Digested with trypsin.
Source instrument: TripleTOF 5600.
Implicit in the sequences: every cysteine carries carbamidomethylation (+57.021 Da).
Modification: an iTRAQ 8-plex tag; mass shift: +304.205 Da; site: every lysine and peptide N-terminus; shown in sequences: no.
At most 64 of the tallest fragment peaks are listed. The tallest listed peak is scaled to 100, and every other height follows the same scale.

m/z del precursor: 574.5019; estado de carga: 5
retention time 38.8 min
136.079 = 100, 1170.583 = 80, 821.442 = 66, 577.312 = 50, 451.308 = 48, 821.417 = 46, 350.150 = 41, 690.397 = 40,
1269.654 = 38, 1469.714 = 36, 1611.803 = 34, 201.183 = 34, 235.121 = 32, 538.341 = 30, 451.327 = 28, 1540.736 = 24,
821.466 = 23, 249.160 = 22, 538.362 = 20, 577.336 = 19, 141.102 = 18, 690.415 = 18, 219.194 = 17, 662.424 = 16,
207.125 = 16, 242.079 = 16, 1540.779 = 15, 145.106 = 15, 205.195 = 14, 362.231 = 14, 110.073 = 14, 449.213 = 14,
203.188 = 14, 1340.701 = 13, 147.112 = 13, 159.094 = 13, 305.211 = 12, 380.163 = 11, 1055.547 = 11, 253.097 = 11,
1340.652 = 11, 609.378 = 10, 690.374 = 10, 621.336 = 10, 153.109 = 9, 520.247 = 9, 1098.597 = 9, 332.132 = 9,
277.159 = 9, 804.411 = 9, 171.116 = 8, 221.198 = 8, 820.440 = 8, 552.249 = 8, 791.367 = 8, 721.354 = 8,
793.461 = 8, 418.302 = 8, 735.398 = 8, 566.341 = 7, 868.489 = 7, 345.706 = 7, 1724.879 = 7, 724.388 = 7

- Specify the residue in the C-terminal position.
  Residue: lysine (K).

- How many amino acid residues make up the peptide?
  The peptide is 22 residues long.

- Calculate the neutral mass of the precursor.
  The m/z less the proton mass (1.00728), all multiplied by 5, is 2867.473 Da.

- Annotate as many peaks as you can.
  451.327,y1
538.341,y2
609.378,y3
362.231,b1
577.336,b3
690.415,b4
821.442,b5
1055.547,b7
1170.583,b8
1269.654,b9
1340.701,b10
1469.714,b11
1540.779,b12
1611.803,b13
1724.879,b14
804.411,b5-NH3
449.213,int(PHDV)
520.247,int(PHDVA)
110.073,imm. H
305.211,whole tag

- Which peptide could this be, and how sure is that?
  #1 GTNLMPHDVAEAALYLGSDASK (0.99)